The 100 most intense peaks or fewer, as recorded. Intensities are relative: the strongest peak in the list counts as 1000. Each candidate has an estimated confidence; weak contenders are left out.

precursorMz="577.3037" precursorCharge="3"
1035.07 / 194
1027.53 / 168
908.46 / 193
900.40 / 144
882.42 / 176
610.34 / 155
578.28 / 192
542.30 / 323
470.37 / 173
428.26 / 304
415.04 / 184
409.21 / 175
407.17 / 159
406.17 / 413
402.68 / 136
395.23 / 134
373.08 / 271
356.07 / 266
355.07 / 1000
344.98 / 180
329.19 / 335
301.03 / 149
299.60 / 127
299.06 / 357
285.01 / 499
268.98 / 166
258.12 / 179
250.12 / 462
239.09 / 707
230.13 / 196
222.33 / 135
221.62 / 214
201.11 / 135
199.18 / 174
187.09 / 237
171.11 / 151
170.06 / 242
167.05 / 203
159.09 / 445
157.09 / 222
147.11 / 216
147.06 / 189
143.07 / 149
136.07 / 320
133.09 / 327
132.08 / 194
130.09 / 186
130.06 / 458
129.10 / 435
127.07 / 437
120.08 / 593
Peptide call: NYQIIAPTTWNVGPR
ID confidence: 0.90
Modifications: none
Monoisotopic mass: 1728.8948 Da
Error: -3.2 ppm
Matched intensity: 21%
Cleavages seen: 5 of 14
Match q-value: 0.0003
Taxon: Nitrospira moscoviensis
Precursor neutral mass: 1728.889 Da
Order not shown by the fragments: N1-Q3, I4-A6, P7-W10, G13-R15
Fragment matches:
y3: 329.19
y4: 428.26
y5: 542.30
y9: 1027.53
b3: 406.17
a2: 250.12
Y immonium: 136.07
W immonium: 159.09
b3 isotope: 407.17

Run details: Organism(s): Nitrospira moscoviensis. Recorded for this sample: run type: fraction series; strain: M-1; genome: NZ_CP011801.1; material: cells; medium: NOB mineral salts medium with nitrite; setting: membrane bioreactor, steady state; extract: soluble protein fraction, high pH reversed-phase fractionated; fraction: high pH fraction 8. Proteins were subjected to digestion with trypsin. The instrument used was Q Exactive.